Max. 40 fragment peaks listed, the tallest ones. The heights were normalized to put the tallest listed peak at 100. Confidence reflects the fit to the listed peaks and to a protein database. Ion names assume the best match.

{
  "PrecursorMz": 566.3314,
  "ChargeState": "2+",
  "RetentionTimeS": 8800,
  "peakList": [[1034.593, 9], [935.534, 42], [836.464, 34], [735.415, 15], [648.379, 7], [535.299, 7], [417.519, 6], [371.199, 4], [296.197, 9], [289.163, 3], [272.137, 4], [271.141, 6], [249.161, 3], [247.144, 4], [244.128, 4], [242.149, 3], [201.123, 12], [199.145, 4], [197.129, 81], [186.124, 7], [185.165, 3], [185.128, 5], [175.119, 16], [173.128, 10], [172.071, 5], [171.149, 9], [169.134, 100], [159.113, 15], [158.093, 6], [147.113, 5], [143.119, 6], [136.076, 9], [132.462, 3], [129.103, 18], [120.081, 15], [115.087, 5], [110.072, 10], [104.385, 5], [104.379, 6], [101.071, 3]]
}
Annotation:
- y1 +R, 175.119
- y2 +N, 289.163
- y4 +FV, 535.299
- y5 +I, 648.379
- y6 +S, 735.415
- y7 +T, 836.464
- y8 +V, 935.534
- y9 +V, 1034.593
- b2 +PV, 197.129
- b3 +V, 296.197
- y1-NH3, 158.093
- y2-NH3, 272.137
- a2, 169.134
- internal VV-CO, 171.149
- internal VT-CO, 173.128
- internal VV, 199.145
- internal VT, 201.123
- internal FV, 247.144
- immonium F, 120.081
Proposed peptide: PVVTSIFVNR, probability 0.99
PTMs: none; Elemental formula: C52H86N14O14; Theoretical neutral mass: 1130.6448 Da; Precursor mass error: +3.0 ppm; Intensity explained: 75%; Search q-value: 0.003; From protein: Pantothenate synthetase (panC, Q7WF42); Protein positions: 46-55; Taxon: Bordetella bronchiseptica; Stretches of unproven order: F7-V8

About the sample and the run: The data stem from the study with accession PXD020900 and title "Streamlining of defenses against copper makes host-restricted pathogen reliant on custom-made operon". Source species: Bordetella bronchiseptica. The sample: material: cells; medium: Stainer-Scholte medium. Proteins were subjected to digestion with trypsin. Recorded on Q Exactive.